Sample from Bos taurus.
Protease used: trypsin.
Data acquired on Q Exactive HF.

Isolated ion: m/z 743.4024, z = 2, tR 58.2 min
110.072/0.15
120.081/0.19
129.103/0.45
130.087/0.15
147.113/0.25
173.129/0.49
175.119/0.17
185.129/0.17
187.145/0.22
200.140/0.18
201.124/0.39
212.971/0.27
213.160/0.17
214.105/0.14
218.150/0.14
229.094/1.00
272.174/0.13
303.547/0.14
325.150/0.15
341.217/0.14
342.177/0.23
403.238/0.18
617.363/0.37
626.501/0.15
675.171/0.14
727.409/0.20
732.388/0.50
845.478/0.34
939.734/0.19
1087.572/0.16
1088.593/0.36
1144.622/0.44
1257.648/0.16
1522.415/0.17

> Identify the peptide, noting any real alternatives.
NNLGELIN[+0.9840]TLNAAK
P(correct): 0.99

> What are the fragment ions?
[(129.103, "y1-H2O"), (130.087, "y1-NH3"), (147.113, "y1"), (200.140, "y2-H2O"), (201.124, "y2-NH3"), (218.150, "y2"), (229.094, "b2"), (325.150, "b3-NH3"), (342.177, "b3"), (617.363, "y6"), (732.388, "y7"), (845.478, "y8"), (1144.622, "y11")]

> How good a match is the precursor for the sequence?
From the calculated m/z, 743.3990, an error of +4.6 ppm follows.

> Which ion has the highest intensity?
The peak at m/z 229.094 belongs to b2, i.e. the first 2 residues (NN), charge 1+.

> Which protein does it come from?
Triosephosphate isomerase (TPI1, Q5E956), residues 20 to 33.